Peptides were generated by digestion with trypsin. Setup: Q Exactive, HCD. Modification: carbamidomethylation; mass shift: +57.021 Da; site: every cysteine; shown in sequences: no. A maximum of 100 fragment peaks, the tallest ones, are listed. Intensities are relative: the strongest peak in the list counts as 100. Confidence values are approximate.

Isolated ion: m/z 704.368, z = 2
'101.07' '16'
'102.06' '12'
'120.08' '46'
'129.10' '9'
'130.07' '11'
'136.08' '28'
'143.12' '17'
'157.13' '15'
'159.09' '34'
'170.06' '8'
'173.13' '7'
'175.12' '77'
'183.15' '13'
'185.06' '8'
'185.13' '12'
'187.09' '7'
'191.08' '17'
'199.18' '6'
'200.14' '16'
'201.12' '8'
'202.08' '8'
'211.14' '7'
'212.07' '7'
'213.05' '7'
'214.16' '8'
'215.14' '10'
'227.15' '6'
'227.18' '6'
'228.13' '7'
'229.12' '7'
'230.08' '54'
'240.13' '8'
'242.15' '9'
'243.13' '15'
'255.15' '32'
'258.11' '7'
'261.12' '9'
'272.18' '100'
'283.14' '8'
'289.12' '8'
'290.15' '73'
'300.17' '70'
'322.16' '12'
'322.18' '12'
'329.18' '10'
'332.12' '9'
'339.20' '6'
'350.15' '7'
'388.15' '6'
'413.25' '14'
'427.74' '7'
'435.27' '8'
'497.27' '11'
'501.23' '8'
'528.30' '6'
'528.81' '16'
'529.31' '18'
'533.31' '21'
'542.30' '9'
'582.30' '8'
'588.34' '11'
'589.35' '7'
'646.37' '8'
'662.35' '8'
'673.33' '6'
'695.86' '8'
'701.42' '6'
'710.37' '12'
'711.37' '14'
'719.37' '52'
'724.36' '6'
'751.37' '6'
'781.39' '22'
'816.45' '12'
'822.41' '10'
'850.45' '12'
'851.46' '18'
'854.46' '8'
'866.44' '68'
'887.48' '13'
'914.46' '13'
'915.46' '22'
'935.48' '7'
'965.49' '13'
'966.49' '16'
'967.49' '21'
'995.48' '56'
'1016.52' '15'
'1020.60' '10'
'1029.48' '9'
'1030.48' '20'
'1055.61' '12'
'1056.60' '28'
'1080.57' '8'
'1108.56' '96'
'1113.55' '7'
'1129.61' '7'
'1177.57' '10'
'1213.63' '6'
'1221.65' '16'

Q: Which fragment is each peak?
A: 175.12 -> y1 +R | 533.31 -> y5 | 662.35 -> y6 +E | 719.37 -> y7 +G | 866.44 -> y8 +F | 995.48 -> y9 +E | 1108.56 -> y10 +L | 1221.65 -> y11 +L | 300.17 -> b2 +WL | 413.25 -> b3 +L | 542.30 -> b4 +E | 272.18 -> a2 | 695.86 -> prec-NH3++ | 173.13 -> internal LS-CO | 199.18 -> internal LL-CO | 201.12 -> internal LS | 215.14 -> internal TL | 227.18 -> internal LL | 243.13 -> internal LE | 102.06 -> imm E | 120.08 -> imm F | 159.09 -> imm W

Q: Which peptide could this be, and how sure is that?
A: WLLEFGEGTLSR
Reliability: near certain, 99%
Close rivals: none

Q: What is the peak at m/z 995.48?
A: m/z: 995.48 | Ion: y9 | Description: the last 9 residues (EFGEGTLSR), charge 1+

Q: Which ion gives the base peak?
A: The ion observed at m/z 272.18 is a2. It represents the first 2 residues (WL), charge 1+, minus CO.

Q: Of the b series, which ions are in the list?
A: b2, b3 and b4.